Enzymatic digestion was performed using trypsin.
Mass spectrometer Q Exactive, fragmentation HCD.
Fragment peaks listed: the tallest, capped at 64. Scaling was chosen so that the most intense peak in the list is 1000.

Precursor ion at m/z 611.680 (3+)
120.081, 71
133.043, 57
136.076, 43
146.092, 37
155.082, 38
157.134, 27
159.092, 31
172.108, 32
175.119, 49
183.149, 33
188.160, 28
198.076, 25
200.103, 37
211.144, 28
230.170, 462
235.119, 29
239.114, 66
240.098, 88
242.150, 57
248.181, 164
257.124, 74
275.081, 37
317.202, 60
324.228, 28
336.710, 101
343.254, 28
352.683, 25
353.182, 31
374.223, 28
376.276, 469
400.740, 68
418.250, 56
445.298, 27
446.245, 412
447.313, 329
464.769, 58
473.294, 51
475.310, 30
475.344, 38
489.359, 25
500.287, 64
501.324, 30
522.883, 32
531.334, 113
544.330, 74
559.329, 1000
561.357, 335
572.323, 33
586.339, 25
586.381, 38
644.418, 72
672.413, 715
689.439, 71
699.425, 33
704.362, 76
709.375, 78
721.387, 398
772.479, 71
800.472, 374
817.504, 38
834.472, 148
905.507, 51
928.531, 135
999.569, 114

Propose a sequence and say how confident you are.
(+229.16)-SELLQQALC(+57.02)NAK(+229.16) (confidence 99%)

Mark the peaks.
m/z 559.329: b(3)
m/z 672.413: b(4)
m/z 376.276: y(1)
m/z 230.170: whole tag
m/z 446.245: b(2)
m/z 721.387: y(4)
m/z 800.472: b(5)
m/z 561.357: y(3)
m/z 447.313: y(2)
m/z 834.472: y(5)
m/z 928.531: b(6)
m/z 999.569: b(7)
m/z 531.334: a(3)
m/z 704.362: y(4)-NH3
m/z 544.330: y(3)-NH3
m/z 257.124: internal-QQ
m/z 644.418: a(4)
m/z 772.479: a(5)
m/z 317.202: b(1)
m/z 133.043: immonium C(cam)
m/z 242.150: internal-LQ
m/z 418.250: a(2)
m/z 905.507: y(6)
m/z 200.103: internal-QA
m/z 275.081: internal-C(+57.02)N
m/z 172.108: internal-QA-CO
m/z 352.683: y(4)-NH3²⁺